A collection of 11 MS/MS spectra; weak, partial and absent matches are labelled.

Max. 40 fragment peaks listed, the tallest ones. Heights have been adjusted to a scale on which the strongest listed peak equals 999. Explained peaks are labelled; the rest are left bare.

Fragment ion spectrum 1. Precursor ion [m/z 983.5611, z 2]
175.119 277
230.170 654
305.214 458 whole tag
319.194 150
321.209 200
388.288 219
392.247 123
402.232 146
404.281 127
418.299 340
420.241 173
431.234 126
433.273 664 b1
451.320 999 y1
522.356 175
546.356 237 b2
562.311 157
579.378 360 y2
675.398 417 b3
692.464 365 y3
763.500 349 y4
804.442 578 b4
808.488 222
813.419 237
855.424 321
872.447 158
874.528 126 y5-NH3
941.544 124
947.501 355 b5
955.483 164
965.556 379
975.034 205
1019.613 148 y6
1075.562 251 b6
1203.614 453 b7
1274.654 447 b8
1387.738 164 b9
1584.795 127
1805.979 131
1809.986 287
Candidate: (tmtpro)-QLEEE(me)QQALQK(tmtpro) (0.90)
Modifications: a TMTpro tag on the N-terminus, methylation on E5 and a TMTpro tag on K11
Share of listed intensity explained: 55%
Bonds covered: 10 of 10
Order not fixed by the main ion series: none

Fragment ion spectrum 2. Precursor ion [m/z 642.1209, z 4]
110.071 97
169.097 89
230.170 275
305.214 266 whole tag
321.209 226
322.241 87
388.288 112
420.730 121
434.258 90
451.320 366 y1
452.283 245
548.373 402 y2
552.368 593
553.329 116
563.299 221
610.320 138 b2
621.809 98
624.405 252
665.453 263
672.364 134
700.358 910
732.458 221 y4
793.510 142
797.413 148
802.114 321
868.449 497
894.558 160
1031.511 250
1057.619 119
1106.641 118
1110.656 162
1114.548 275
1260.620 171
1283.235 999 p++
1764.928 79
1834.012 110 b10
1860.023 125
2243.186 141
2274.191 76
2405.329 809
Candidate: (tmtpro)-W(diox)SPTPNRK(tmtpro)PEPSPK(tmtpro) (0.40)

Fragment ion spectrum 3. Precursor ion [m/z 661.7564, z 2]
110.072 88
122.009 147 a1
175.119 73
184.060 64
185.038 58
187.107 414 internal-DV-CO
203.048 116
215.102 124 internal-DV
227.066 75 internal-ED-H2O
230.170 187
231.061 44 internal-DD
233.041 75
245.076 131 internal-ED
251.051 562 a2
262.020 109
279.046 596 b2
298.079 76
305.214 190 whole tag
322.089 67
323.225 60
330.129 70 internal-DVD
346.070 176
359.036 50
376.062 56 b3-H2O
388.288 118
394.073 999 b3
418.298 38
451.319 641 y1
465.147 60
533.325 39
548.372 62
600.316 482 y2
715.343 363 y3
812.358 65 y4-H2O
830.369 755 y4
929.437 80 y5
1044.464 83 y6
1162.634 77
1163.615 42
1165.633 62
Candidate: C[+45.9877]EDVDDC[+45.9877]K[+304.2071] (0.90)

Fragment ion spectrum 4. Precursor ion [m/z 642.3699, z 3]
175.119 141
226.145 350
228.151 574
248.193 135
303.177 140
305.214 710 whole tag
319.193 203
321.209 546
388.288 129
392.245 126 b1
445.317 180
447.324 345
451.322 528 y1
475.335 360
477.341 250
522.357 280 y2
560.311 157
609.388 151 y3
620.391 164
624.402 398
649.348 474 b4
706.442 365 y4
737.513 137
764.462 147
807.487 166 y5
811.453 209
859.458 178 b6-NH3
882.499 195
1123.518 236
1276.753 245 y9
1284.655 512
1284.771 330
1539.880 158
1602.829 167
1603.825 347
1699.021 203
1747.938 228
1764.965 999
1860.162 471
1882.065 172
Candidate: (tmtpro)-SGAEARLETPSAK(tmtpro) (0.99)
Modifications: a TMTpro tag on the N-terminus and a TMTpro tag on K13
Share of listed intensity explained: 27%
Bonds covered: 7 of 12
Order not fixed by the main ion series: G2-E4, A5-E8

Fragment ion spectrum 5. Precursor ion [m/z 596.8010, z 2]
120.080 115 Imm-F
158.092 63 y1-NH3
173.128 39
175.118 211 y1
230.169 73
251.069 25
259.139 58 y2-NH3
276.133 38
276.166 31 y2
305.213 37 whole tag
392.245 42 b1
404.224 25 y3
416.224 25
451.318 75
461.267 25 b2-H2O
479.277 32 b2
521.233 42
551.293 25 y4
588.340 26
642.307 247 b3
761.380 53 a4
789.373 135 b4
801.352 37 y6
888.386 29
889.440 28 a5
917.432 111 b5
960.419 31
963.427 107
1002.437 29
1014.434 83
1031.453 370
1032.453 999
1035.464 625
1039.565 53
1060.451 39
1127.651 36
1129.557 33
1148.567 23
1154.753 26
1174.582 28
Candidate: (tmtpro)-SSM(diox)FQTR (0.90)
Modifications: a TMTpro tag on the N-terminus and dioxidation on M3
Share of listed intensity explained: 31%
Bonds covered: 6 of 6
Order not fixed by the main ion series: none

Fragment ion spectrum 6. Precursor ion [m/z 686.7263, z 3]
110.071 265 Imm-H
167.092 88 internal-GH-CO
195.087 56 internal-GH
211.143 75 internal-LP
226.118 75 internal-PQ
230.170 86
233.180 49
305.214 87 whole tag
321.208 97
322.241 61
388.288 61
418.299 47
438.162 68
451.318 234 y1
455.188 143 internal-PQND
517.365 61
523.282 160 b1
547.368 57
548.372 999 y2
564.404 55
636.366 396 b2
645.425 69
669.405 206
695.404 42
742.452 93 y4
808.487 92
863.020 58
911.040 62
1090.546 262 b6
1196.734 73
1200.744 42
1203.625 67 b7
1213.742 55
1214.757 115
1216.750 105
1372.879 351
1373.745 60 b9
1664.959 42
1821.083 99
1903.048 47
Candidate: (tmtpro)-W(diox)LPQNDLLGHPK(tmtpro) (0.45); (tmtpro)-W(diox)IPQNDLLGHPK(tmtpro) (0.45)

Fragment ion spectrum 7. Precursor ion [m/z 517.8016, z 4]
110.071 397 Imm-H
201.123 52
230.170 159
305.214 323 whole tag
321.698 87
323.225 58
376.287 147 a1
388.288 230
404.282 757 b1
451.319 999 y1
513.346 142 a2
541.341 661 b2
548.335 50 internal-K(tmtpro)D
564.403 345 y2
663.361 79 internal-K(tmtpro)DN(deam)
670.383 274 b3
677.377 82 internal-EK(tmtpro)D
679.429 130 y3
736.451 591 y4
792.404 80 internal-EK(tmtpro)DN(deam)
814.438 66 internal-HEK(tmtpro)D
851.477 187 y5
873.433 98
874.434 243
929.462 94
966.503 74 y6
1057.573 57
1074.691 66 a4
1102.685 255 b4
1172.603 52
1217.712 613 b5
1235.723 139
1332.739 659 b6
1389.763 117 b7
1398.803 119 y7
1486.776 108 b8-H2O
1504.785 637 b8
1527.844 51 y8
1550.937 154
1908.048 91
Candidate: (tmtpro)-VHEK(tmtpro)DN(deam)GDIK(tmtpro) (0.99)
Modifications: a TMTpro tag on the N-terminus, a TMTpro tag on K4, deamidation on N6 and a TMTpro tag on K10
Share of listed intensity explained: 84%
Bonds covered: 9 of 9
Order not fixed by the main ion series: none

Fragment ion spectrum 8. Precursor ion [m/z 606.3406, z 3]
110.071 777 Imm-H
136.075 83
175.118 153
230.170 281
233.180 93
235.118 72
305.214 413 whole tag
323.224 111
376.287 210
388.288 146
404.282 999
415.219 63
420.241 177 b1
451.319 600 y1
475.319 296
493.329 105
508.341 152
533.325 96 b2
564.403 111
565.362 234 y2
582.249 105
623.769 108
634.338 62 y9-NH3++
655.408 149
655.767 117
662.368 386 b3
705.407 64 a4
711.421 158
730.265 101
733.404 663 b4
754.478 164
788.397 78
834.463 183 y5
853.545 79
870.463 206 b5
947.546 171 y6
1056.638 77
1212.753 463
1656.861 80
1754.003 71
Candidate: (tmtpro)-DLEAHID(-h2o)TANK(tmtpro) (0.75); (tmtpro)-DLEAHIDT(-h2o)ANK(tmtpro) (0.10)

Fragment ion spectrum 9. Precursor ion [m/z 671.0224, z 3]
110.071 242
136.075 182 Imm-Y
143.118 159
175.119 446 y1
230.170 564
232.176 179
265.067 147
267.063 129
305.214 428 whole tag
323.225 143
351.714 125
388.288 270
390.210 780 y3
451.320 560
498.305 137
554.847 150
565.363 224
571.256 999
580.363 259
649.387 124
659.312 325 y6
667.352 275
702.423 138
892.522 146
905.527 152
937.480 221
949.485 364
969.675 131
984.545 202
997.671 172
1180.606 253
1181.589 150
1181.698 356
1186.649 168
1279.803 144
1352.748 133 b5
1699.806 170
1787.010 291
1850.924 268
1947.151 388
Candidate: (tmtpro)-YW(diox)FSK(tmtpro)PGDQSR (0.25)

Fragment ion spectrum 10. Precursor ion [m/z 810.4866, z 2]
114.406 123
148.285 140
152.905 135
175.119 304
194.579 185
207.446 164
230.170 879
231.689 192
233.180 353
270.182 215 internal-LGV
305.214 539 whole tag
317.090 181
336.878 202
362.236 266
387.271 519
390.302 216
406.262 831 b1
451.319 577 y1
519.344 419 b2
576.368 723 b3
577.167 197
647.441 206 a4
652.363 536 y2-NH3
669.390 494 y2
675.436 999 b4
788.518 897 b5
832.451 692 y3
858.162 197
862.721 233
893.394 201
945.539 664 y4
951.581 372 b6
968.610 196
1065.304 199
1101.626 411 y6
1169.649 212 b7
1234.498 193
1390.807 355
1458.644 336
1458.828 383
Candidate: (tmtpro)-TLGVLYW(diox)K(tmtpro) (0.90)
Modifications: a TMTpro tag on the N-terminus, dioxidation on W7 and a TMTpro tag on K8
Share of listed intensity explained: 58%
Bonds covered: 7 of 7
Order not fixed by the main ion series: none

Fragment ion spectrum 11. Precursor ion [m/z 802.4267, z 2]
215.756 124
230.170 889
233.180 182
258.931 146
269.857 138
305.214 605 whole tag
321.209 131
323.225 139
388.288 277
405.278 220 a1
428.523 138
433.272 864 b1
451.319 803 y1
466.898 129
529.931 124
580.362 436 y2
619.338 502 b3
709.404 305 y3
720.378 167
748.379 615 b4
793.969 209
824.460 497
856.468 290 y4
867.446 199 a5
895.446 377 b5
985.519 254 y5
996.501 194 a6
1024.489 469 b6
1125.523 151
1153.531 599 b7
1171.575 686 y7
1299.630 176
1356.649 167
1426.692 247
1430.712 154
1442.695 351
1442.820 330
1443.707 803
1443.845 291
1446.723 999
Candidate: (tmtpro)-QGEEFEQ(deam)K(tmtpro) (0.99)
Modifications: a TMTpro tag on the N-terminus, deamidation on Q7 and a TMTpro tag on K8
Share of listed intensity explained: 52%
Bonds covered: 6 of 7
Order not fixed by the main ion series: G2-E3

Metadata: The sample material stems from Mus musculus. Tissue pulverised in liquid nitrogen; whole-tissue lysate in Laemmli buffer or low-soluble fraction after SDS/water washes; S-Trap trypsin digestion, TMT16plex labelling, high-pH RP fractionation; nano-LC C18 on Orbitrap Fusion Lumos, positive DDA. Protease for the digest: trypsin. MS instrument: Orbitrap Fusion Lumos.